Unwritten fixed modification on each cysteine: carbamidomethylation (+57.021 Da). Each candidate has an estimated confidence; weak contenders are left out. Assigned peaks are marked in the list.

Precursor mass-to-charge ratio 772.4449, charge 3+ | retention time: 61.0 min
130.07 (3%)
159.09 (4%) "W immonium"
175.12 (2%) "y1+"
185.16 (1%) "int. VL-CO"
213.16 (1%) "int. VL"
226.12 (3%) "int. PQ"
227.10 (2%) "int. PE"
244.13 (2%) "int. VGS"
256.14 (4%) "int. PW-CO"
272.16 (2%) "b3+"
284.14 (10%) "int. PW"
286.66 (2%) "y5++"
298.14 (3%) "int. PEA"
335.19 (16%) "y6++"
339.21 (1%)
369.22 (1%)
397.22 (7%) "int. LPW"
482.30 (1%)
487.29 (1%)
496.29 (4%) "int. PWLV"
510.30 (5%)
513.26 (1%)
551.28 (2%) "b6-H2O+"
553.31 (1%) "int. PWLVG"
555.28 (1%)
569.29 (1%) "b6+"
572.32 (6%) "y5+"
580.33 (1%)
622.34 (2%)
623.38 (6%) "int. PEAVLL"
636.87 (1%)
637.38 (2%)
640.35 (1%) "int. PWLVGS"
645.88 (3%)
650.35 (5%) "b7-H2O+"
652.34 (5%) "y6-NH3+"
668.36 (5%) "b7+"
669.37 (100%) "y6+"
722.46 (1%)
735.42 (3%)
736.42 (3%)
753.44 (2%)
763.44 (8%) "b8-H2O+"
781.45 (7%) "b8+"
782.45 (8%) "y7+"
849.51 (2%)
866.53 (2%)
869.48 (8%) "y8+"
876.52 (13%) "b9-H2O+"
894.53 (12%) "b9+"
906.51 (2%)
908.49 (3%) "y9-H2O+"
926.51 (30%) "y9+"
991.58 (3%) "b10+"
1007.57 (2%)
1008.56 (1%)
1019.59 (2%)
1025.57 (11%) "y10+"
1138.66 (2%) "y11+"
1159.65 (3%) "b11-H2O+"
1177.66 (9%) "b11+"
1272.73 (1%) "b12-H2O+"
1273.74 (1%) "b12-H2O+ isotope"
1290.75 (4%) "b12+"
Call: LGTPEAVLLPWLVGSLPPQTAR
Confidence: 0.99
Bond coverage: 14 of 21
Protein's organism: Homo sapiens
Neutral mass: 2314.313 Da
Residues the ladder does not order: L1-T3, P4-A6, P18-A21

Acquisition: The biological source of the sample is Homo sapiens. Cleaved with trypsin. Acquired with HCD fragmentation.